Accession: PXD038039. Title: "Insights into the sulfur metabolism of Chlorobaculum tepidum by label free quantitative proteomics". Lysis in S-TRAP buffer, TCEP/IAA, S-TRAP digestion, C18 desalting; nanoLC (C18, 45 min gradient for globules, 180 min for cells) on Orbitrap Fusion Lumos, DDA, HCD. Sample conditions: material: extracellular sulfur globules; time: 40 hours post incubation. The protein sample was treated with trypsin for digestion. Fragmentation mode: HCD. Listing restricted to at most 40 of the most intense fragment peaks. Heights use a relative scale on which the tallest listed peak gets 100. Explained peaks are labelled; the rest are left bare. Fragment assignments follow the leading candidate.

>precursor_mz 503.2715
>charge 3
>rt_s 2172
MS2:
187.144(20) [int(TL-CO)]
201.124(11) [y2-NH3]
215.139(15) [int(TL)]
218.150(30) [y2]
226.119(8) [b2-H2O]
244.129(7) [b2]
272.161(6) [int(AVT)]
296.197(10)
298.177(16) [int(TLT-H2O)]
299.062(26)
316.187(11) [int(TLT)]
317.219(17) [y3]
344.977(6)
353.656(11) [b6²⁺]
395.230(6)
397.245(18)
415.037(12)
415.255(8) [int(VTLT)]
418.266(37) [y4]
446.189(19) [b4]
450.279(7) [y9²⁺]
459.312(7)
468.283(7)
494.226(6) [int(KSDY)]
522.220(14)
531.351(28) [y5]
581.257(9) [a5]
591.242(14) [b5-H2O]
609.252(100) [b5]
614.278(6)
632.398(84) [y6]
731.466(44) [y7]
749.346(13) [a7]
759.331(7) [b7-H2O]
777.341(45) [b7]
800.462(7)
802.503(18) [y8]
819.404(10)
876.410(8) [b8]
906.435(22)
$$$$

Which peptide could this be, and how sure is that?
1. DKSDYPAVTLTVAK, probability 99%